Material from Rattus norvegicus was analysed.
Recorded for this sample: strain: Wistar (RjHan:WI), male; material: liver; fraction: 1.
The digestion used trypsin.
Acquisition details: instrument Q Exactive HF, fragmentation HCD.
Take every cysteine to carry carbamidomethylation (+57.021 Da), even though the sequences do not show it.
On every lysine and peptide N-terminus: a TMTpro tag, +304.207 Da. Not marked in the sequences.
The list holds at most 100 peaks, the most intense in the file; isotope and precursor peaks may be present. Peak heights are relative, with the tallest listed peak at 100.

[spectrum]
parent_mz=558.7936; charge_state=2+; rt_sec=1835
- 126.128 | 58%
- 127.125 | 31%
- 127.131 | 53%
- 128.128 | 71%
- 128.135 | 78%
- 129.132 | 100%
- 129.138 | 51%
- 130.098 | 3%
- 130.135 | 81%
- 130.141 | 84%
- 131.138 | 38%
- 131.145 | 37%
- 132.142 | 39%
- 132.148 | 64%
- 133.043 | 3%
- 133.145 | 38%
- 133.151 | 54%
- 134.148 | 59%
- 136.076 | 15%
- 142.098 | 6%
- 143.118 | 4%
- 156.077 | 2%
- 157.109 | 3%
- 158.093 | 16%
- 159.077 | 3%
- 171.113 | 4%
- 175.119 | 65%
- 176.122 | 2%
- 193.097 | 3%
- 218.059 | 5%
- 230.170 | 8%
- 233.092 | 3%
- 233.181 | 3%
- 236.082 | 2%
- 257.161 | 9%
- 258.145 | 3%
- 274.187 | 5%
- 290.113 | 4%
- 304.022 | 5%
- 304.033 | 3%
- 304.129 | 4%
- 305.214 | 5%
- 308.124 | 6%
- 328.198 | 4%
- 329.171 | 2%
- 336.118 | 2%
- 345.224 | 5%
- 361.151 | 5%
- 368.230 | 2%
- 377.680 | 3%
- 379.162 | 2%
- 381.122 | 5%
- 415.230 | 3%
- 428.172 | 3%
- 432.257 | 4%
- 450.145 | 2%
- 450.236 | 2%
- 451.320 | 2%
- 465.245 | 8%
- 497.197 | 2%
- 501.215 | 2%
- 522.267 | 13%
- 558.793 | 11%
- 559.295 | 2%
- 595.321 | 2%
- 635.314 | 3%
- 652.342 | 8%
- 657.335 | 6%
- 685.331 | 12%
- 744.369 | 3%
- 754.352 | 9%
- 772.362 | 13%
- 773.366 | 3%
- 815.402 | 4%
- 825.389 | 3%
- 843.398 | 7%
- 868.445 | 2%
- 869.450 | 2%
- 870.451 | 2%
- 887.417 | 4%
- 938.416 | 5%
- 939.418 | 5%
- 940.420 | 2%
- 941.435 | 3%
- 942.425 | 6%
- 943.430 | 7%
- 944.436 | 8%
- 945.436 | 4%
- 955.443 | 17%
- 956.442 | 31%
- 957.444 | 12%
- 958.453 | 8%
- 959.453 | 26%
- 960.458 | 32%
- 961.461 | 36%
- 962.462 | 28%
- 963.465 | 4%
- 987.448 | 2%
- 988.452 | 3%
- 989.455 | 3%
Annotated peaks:
ion	m/z
tag reporter	126.13
tag reporter	127.13
tag reporter	127.13
tag reporter	128.13
tag reporter	128.14
tag reporter	129.13
tag reporter	129.14
tag reporter	130.14
tag reporter	130.14
tag reporter	131.14
tag reporter	131.15
tag reporter	132.14
tag reporter	132.15
Imm-C(cam)	133.04
tag reporter	133.15
tag reporter	133.15
tag reporter	134.15
Imm-Y	136.08
y1-H2O	157.11
y1-NH3	158.09
y1	175.12
y1 isotope	176.12
y2-NH3	257.16
internal-SAV	258.15
y2	274.19
internal-GYS-H2O	290.11
intact tag	305.21
internal-GYS	308.12
y3-NH3	328.20
y3	345.22
internal-GYSA	379.16
y4-NH3	415.23
y4	432.26
b1	465.25
b2	522.27
precursor^2+	558.79
precursor^2+ isotope	559.30
y5	595.32
y6-NH3	635.31
y6	652.34
a3	657.34
b3	685.33
a4	744.37
b4-H2O	754.35
b4	772.36
b4 isotope	773.37
a5	815.40
b5-H2O	825.39
b5	843.40
Possible sequences:
1. CGYSAVR (confidence 99%)
Molecular formula: C41[13C]7H78N12[15N]2O14S
Calculated monoisotopic mass: 1115.5718 Da
Precursor mass error: +0.7 ppm
Cleavages seen: 6 of 6
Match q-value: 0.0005
Source protein: Catechol O-methyltransferase (Comt, P22734)
Residues: 112-118
Observed mass: 1115.573 Da
Specificity: one end was not made by the enzyme
Order not fixed by the main ion series: none